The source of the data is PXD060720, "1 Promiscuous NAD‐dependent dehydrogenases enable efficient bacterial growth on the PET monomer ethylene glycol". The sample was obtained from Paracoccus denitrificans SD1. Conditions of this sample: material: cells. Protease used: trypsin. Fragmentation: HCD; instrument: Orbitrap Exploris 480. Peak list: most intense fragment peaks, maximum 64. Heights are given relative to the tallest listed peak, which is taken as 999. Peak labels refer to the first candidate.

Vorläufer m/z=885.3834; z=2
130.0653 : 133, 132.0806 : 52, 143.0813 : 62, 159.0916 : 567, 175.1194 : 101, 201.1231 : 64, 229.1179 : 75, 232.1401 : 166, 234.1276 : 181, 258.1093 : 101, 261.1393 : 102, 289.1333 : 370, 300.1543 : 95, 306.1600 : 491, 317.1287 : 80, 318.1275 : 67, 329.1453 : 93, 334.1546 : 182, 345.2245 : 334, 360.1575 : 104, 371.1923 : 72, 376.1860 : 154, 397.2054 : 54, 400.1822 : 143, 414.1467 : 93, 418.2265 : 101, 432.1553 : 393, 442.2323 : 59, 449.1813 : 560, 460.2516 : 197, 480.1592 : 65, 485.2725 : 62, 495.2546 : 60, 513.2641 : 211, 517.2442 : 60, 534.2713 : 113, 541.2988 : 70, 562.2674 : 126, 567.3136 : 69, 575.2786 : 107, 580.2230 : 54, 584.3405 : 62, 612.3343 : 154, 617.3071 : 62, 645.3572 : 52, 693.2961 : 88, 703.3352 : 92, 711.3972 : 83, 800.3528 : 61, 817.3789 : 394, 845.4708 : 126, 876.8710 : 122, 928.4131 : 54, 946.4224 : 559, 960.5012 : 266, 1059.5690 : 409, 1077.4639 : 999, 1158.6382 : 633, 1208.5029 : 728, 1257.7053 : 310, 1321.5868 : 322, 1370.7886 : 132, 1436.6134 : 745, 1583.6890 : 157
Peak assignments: y1 at 175.1194, y2 at 232.1401, y3 at 345.2245, y4 at 460.2516, y5 at 575.2786, y6 at 703.3352, y7 at 817.3789, y8 at 946.4224, y9 at 1077.4639, y10 at 1208.5029, y11 at 1321.5868, y12 at 1436.6134, y13 at 1583.6890, b2 at 334.1546, b3 at 449.1813, b4 at 562.2674, y7-NH3 at 800.3528, y8-H2O at 928.4131, a2 at 306.1600, a4 at 534.2713, p-NH3++ at 876.8710, internal DL-CO at 201.1231, internal DL at 229.1179, internal DLM at 360.1575, internal FDL at 376.1860, Imm-W at 159.0916
Hits:
- WFDLMMENQDDLGR, 99%
Elemental formula: C76H112N20O25S2
Monoisotopic mass: 1768.7549 Da
Protein: Succinate semialdehyde dehydrogenase (Pden_2257, A1B4A5)
Stretches of unproven order: none
Likely co-fragmented peptide: AAAGELVVVDSLNIAEAK, charge 2, m/z 885.49; its peaks: b2 at 143.0813, b5 at 400.1822, y4 at 418.2265, b6 at 513.2641, b7 at 612.3343, y6 at 645.3572, y8 at 845.4708, y9 at 960.5012, y10 at 1059.5690, y11 at 1158.6382, y12 at 1257.7053, y13 at 1370.7886